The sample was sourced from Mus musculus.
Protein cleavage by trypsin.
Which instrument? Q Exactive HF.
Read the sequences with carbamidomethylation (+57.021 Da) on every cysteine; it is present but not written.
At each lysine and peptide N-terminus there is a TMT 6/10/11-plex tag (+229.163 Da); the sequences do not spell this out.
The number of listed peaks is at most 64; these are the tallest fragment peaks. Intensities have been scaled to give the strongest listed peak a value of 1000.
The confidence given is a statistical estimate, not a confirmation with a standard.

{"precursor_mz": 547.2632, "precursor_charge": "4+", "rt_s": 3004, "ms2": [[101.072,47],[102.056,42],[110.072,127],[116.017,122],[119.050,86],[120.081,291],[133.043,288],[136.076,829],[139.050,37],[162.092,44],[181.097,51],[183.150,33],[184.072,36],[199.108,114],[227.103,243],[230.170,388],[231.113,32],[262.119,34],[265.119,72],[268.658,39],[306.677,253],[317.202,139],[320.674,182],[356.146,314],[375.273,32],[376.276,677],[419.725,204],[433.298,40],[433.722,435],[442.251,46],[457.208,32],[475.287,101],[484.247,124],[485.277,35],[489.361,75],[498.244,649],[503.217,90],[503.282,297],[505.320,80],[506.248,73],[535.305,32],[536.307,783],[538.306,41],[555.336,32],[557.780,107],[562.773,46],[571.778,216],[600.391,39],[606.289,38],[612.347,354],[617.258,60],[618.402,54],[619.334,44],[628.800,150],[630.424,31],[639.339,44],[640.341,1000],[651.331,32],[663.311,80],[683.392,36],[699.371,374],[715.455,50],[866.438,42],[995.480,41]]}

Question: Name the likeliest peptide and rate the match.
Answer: SWHPEEFNCAYCK
Confidence: very high

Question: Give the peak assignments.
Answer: 376.276 = y1, 536.307 = y2, 268.658 = y2 2+, 699.371 = y3, 317.202 = b1, 503.282 = b2, 640.341 = b3, 320.674 = b3 2+, 866.438 = b5, 433.722 = b5 2+, 995.480 = b6, 498.244 = b6 2+, 571.778 = b7 2+, 628.800 = b8 2+, 457.208 = y5-NH3 2+, 485.277 = b2-H2O, 562.773 = b7-H2O 2+, 475.287 = a2, 612.347 = a3, 199.108 = int PE-CO, 227.103 = int PE, 262.119 = int FN, 356.146 = int PEE, 503.217 = int PEEF, 617.258 = int PEEFN, 102.056 = immonium E, 110.072 = immonium H, 120.081 = immonium F, 133.043 = immonium C(cam), 136.076 = immonium Y, 230.170 = cleaved tag

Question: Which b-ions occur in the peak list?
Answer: b1, b2, b3, b5, b6, b7 and b8.

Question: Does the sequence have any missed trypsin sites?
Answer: None present.

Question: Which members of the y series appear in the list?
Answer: y1, y2 and y3.

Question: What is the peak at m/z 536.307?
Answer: At m/z 536.307 the ion is y2, which denotes the last 2 residues (CK), charge 1+.